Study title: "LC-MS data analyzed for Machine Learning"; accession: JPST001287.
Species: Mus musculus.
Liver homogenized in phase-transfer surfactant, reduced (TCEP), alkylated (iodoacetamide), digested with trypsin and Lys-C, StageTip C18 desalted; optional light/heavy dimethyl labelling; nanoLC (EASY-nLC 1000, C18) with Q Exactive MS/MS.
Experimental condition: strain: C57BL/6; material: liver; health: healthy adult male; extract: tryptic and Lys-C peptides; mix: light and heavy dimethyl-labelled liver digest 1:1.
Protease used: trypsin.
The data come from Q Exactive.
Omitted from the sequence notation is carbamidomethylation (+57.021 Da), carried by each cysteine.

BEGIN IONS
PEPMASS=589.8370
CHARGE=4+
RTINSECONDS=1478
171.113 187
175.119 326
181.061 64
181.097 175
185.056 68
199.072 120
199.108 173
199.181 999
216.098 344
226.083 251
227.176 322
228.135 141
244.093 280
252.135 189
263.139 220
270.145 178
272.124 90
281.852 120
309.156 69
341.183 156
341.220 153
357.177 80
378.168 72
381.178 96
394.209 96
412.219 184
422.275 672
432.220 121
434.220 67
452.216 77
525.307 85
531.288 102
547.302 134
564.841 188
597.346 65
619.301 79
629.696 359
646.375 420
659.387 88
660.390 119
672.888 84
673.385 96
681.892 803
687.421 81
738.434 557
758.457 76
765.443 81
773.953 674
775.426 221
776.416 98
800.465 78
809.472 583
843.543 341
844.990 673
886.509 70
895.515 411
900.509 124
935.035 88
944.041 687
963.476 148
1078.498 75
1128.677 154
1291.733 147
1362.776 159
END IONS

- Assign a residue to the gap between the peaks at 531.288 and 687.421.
  The distance between the peaks is 156.133, which fits the residue mass of lysine (K) with dimethylation, 156.126.

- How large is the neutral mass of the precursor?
  Take the m/z, subtract 1.00728, multiply what remains by 4, and you get 2355.319 Da.

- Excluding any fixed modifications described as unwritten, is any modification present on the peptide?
  Yes, it carries dimethylation on K16 and dimethylation on K17.

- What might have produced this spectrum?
  IINEPTAAAIAYGLDK(+28.03)K(+28.03)VGAER
Estimated probability: 90%

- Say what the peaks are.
  y_1 +R = 175.119, y_4 +GAE = 432.220, y_5 +V = 531.288, y_6 +K(+28.03) = 687.421, y_7 +K(+28.03) = 843.543, y_7++ = 422.275, y_7+++ = 281.852, y_10 +GLD = 1128.677, y_10++ = 564.841, y_11 +Y = 1291.733, y_11++ = 646.375, y_12 +A = 1362.776, y_12++ = 681.892, y_13++ +I = 738.434, y_14++ +A = 773.953, y_15++ +A = 809.472, y_16++ +A = 844.990, y_17++ +T = 895.515, y_17+++ = 597.346, y_18++ +P = 944.041, y_18+++ = 629.696, b_2 +II = 227.176, b_3 +N = 341.220, y_12-H2O++ = 672.888, y_12-NH3++ = 673.385, y_14-NH3++ = 765.443, y_15-H2O++ = 800.465, y_17-H2O++ = 886.509, y_18-H2O++ = 935.035, a_2 = 199.181, int. GL = 171.113, int. PT-H2O = 181.097, int. PT = 199.108, int. NE-CO = 216.098, int. NE-H2O = 226.083, int. IN = 228.135, int. NE = 244.093, int. PTA-H2O = 252.135, int. PTA = 270.145, int. PTAA = 341.183, int. INE = 357.177, int. PTAAA = 412.219, int. PTAAAI = 525.307

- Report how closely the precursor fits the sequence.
  m/z (calc) = 589.8363; error = +1.1 ppm.

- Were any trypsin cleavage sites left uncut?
  No, none.